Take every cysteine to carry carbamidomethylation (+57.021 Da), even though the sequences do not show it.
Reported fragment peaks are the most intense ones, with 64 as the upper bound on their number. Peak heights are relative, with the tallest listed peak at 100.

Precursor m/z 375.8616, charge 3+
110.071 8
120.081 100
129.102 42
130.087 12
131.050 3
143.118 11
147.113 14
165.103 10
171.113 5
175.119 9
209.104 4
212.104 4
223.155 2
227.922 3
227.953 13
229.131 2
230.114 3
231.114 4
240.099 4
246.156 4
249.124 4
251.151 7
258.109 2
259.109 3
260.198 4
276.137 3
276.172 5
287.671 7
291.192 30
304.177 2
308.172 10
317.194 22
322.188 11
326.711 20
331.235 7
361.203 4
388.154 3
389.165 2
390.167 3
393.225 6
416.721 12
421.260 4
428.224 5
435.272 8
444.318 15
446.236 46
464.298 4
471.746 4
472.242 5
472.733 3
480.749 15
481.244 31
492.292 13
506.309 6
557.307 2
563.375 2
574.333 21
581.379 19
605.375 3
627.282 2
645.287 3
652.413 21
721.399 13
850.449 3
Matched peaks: [(175.12, "y1"), (246.16, "y2"), (317.19, "y3"), (446.24, "y4"), (574.33, "y5"), (287.67, "y5++"), (721.40, "y6"), (361.20, "y6++"), (850.45, "y7"), (276.14, "b2"), (229.13, "y2-NH3"), (428.22, "y4-H2O"), (557.31, "y5-NH3"), (416.72, "y7-H2O++"), (480.75, "y8-H2O++"), (481.24, "y8-NH3++"), (259.11, "b2-NH3"), (388.15, "b3-NH3"), (230.11, "int. QE-CO"), (240.10, "int. QE-H2O"), (258.11, "int. QE"), (276.17, "int. FK"), (120.08, "imm. F")]
Peptide call: FQEFKEAAR 99%
Mods: none
Elemental formula: C51H76N14O15
Calculated mass: 1124.5615 Da
Precursor mass error: +1.3 ppm

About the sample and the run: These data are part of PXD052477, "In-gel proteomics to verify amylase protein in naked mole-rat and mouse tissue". Organisms in this study: Mus musculus and Heterocephalus glaber. Cleaved with trypsin. Mass spectrometer: Orbitrap Exploris 480. Fragmentation method: HCD.